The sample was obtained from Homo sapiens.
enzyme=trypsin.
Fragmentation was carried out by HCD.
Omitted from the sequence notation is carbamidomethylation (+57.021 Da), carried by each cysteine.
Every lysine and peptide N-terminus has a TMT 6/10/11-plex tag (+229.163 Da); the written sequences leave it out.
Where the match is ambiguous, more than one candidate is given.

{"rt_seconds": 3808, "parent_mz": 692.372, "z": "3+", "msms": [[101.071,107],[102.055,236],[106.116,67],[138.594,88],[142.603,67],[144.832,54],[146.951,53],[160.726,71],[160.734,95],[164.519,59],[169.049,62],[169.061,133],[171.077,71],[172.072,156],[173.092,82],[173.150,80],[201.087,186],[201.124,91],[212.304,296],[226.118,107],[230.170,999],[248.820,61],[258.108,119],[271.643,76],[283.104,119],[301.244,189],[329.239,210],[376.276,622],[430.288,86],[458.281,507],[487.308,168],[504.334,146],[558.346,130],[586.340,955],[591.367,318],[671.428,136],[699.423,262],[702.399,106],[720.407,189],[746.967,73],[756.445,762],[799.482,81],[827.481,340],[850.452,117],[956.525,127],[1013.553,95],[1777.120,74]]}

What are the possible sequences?
VEQLGAEGNVEESQK [99%]

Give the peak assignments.
101.071 Imm-Q; 102.055 Imm-E; 172.072 GN internal; 173.092 AE-CO internal; 201.087 AE internal; 230.170 tag ion; 258.108 EQ internal; 301.244 a1; 329.239 b1; 376.276 y1; 430.288 a2; 458.281 b2; 487.308 y2-NH3; 504.334 y2; 558.346 a3; 586.340 b3; 591.367 y3; 671.428 a4; 699.423 b4; 702.399 y4-H2O; 720.407 y4; 756.445 b5; 799.482 a6; 827.481 b6; 956.525 b7; 1013.553 b8

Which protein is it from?
Putative RNA-binding protein Luc7-like 2 (LUC7L2, Q9Y383), residues 140 to 154.